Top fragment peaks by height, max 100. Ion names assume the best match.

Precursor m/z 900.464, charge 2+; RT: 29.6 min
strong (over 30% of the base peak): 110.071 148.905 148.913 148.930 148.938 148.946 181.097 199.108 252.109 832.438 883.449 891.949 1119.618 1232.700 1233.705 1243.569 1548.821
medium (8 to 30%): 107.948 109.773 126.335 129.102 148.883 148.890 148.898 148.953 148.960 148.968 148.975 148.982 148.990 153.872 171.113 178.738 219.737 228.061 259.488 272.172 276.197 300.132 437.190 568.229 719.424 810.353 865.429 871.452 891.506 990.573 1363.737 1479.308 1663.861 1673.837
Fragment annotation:
272.172: y2 +PR
719.424: y6
891.506: y8 +TA
990.573: y9 +V
1119.618: y10 +E
1232.700: y11 +L
1363.737: y12 +M
1548.821: y14 +GQ
252.109: b2 +HN
437.190: b4 +GQ
568.229: b5 +M
810.353: b7 +LE
891.949: precursor-NH3++
300.132: internal NGQ
110.071: immonium H
1233.705: y11 M+1
Top candidate: HNGQMLEVTAVGYKPR
Probability: 99%
Modified residues: none
Calculated mass: 1798.9148 Da
Backbone bonds with an ion: 8 of 15
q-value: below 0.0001
Observed mass: 1798.913 Da

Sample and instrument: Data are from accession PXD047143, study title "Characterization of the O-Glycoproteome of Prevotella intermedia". The sample was prepared from Prevotella intermedia ATCC 25611 = DSM 20706. Sample details: strain: ATCC 25611. Proteolysis was carried out with trypsin. The measurements were made on Orbitrap Fusion Lumos.